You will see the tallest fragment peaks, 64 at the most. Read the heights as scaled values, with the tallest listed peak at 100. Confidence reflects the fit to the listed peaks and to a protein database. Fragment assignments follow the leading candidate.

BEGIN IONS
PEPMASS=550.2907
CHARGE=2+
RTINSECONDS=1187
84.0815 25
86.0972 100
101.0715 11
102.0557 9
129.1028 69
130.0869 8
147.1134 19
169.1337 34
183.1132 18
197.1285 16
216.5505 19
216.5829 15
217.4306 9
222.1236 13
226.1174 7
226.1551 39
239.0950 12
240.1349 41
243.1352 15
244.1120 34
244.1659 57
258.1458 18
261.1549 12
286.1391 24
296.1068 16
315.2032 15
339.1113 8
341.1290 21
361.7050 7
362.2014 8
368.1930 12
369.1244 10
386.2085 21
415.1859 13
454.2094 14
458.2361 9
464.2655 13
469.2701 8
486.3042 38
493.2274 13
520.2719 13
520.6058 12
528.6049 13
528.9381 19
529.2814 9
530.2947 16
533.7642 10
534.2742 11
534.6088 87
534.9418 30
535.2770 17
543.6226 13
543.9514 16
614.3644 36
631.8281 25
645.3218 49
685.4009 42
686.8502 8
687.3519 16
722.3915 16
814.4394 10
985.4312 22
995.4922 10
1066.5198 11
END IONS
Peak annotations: 147.11 -> y1 | 261.15 -> y2 | 486.30 -> y4 | 614.36 -> y6 | 685.40 -> y7 | 814.44 -> y8 | 464.27 -> y9^2 | 286.14 -> b3 | 415.19 -> b4 | 129.10 -> y1-18 | 130.09 -> y1-17 | 469.27 -> y4-17 | 258.15 -> a3 | 226.12 -> internal GAP | 84.08 -> imm(K-17) | 86.10 -> imm(L/I) | 102.06 -> imm(E)
Proposed peptides:
1. GDLEAGAPKNK, 0.99
Modifications: none
Elemental formula: C46H78N14O17
Calculated monoisotopic mass: 1098.5669 Da
Share of listed intensity explained: 33%
Backbone bonds with an ion: 7 of 10
Species: Mus musculus
Neutral mass: 1098.567 Da
Residues the ladder does not order: G1-D2, G6-A7, P8-K9

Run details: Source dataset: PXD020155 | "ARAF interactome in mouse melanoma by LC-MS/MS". Material from Mus musculus was analysed. Sample conditions: strain: NRAS-mutated mouse melanoma cells; material: cultured melanoma cells; medium: HAM F-12 with 10% fetal bovine serum; extract: anti-ARAF immunoprecipitation, on-bead tryptic digest. Cleaved with trypsin. How were the spectra acquired? On Q Exactive HF-X, using HCD.